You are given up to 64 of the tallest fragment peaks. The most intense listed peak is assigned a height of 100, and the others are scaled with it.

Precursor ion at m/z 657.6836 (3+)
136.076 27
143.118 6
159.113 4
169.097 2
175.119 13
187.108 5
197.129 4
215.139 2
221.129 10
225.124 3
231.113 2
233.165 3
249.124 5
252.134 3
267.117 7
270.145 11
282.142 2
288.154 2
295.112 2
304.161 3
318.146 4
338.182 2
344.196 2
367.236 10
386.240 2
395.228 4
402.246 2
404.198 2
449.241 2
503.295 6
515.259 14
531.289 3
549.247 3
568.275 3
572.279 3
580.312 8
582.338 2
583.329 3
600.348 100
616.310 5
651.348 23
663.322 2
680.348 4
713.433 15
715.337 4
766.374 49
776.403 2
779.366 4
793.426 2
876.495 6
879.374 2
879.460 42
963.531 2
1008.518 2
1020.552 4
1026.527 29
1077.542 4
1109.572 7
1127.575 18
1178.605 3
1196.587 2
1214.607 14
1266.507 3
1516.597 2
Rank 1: MYTK[Carbamyl]ILGTGSYLPTQVR
P(correct): 70%
Runners-up: [Carbamyl]-MYTKILGTGSYLPTQVR - 10%
Same sequence; the site is what is uncertain.
Protein match: Beta-ketoacyl-[acyl-carrier-protein] synthase III (fabH, A0A7H8UIN5)
Protein positions: 1-17
Species: Enterobacter cloacae
What each peak is (best match):
136.076 27 Y immonium
143.118 6 unassigned
159.113 4 unassigned
169.097 2 unassigned
175.119 13 y1
187.108 5 unassigned
197.129 4 unassigned
215.139 2 unassigned
221.129 10 unassigned
225.124 3 unassigned
231.113 2 unassigned
233.165 3 unassigned
249.124 5 unassigned
252.134 3 unassigned
267.117 7 a2
270.145 11 unassigned
282.142 2 unassigned
288.154 2 unassigned
295.112 2 b2
304.161 3 unassigned
318.146 4 unassigned
338.182 2 unassigned
344.196 2 unassigned
367.236 10 unassigned
386.240 2 internal TK[Carbamyl]I
395.228 4 unassigned
402.246 2 y3
404.198 2 unassigned
449.241 2 unassigned
503.295 6 y4
515.259 14 unassigned
531.289 3 unassigned
549.247 3 b4-H2O
568.275 3 unassigned
572.279 3 unassigned
580.312 8 unassigned
582.338 2 y5-H2O
583.329 3 y5-NH3
600.348 100 y5
616.310 5 unassigned
651.348 23 unassigned
663.322 2 b5-NH3
680.348 4 b5
713.433 15 y6
715.337 4 unassigned
766.374 49 unassigned
776.403 2 b6-NH3
779.366 4 unassigned
793.426 2 b6
876.495 6 y7
879.374 2 unassigned
879.460 42 unassigned
963.531 2 y8
1008.518 2 b9
1020.552 4 y9
1026.527 29 unassigned
1077.542 4 b10-H2O
1109.572 7 unassigned
1127.575 18 unassigned
1178.605 3 y11
1196.587 2 unassigned
1214.607 14 unassigned
1266.507 3 unassigned
1516.597 2 unassigned

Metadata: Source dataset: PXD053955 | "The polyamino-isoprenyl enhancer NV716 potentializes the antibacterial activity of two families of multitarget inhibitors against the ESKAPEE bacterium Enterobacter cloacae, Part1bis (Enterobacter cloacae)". The specimen is from Enterobacter cloacae. Sample details: strain: ATCC 23355; material: cell lysate; extract: streptavidin enrichment of click-labelled proteins. Protease used: trypsin. The spectra were recorded on Q Exactive Plus. Processing: isotope clusters collapsed and converted to charge 1; other peaks left as measured.